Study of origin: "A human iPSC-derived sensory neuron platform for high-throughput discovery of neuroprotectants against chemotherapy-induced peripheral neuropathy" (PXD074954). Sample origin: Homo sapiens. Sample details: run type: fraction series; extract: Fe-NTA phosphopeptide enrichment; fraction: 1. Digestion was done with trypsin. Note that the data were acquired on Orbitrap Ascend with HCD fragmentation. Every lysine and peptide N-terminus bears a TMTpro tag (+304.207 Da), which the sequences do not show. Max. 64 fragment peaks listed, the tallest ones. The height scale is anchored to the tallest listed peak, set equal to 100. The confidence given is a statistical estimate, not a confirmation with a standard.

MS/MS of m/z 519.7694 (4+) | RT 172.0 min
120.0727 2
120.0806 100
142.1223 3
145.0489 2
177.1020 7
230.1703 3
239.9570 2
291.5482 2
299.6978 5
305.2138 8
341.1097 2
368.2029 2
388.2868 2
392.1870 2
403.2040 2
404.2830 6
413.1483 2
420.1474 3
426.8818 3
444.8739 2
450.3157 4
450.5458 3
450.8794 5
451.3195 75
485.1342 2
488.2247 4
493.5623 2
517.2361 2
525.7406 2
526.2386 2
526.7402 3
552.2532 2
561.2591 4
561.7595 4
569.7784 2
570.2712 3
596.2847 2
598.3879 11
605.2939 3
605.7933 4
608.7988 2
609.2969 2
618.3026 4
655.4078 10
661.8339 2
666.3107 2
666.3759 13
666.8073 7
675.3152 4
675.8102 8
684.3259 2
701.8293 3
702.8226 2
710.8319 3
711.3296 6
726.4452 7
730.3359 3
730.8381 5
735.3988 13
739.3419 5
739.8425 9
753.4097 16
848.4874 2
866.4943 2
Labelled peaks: none
Match: unknown